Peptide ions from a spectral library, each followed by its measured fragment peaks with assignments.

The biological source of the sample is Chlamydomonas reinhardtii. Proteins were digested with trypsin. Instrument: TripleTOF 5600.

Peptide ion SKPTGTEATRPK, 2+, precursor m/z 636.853
112.045(166)
129.096(250)
152.051(166)
434.098(83)
468.257(83)
501.317(83) = y4
529.298(416)
558.073(83)
572.347(166) = y5
627.852(83) = precursor-H2O++
701.393(83) = y6
859.477(333) = y8
960.511(250) = y9
1013.566(83)
1057.569(999) = y10
Reliability: 99%

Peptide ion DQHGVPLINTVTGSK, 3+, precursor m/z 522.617
115.083(99)
216.095(99) = a2
234.138(99)
240.098(99)
249.099(99)
270.147(99)
291.155(99)
291.425(198)
300.155(99)
300.156(99)
317.655(99) = b6++
344.681(99) = y7-H2O++
345.185(198)
351.140(198)
360.197(99)
363.138(99) = b3-H2O
381.154(99) = b3
392.202(99)
392.215(595) = y4
416.735(99)
421.134(99)
421.160(99)
430.727(99) = b8++
438.178(99) = b4
438.187(198)
485.250(99)
485.278(99)
491.241(99)
491.270(198)
491.279(297) = y5
491.288(198)
491.300(99)
509.237(99)
509.256(99)
516.259(99)
516.615(99) = precursor-H2O+++
519.231(99) = b5-H2O
537.226(99)
537.231(396)
537.241(702) = b5
537.246(702)
592.324(99) = y6
592.339(297)
605.284(99)
605.316(99)
630.313(99)
632.339(99)
632.356(198)
640.343(99)
650.327(99)
688.367(396) = y7-H2O
689.344(297) = y7-NH3
690.335(99)
706.373(999) = y7
706.381(999)
706.391(396)
706.408(198)
747.364(396)
747.389(900) = b7
747.402(495)
748.383(297)
819.462(198) = y8
819.502(297)
931.503(198)
Reliability: 99%